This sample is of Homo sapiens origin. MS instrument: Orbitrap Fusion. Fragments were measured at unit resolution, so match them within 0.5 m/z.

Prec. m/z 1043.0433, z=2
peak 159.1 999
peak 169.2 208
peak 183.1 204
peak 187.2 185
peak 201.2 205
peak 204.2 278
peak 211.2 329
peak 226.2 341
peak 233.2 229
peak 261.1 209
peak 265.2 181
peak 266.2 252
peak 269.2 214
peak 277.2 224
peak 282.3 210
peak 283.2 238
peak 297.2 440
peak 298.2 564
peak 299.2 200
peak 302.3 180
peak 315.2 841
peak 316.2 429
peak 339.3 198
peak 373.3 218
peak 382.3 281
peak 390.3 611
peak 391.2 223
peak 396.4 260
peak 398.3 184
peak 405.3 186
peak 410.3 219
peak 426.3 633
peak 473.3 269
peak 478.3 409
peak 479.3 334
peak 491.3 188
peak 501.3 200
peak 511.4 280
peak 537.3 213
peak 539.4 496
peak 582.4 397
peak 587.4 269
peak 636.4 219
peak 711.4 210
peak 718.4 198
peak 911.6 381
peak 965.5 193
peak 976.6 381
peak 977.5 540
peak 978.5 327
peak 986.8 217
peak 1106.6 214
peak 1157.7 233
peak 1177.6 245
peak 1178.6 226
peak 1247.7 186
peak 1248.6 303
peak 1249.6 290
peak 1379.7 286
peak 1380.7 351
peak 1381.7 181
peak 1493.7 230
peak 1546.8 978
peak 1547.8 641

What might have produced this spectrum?
LPAGAEPYEFVSLEWLQK[Label:13C(6)15N(2)]
Match probability: 99%
Lower-ranked matches: n/a

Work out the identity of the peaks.
283.2: y2 +QK[Label:13C(6)15N(2)] | 396.4: y3 +L | 582.4: y4 +W | 711.4: y5 +E | 911.6: y7 +SL | 1157.7: y9 +FV | 1546.8: y12 +PYE | 986.8: y17^2 | 211.2: b2 +LP | 282.3: b3 +A | 339.3: b4 +G | 410.3: b5 +A | 539.4: b6 +E | 636.4: b7 +P | 265.2: y2-18 | 266.2: y2-17 | 183.1: a2 | 382.3: a5 | 511.4: a6 | 159.1: immonium W | 1547.8: y12+i

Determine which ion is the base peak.
m/z: 159.1 | Ion: immonium W | Description: the immonium ion of tryptophan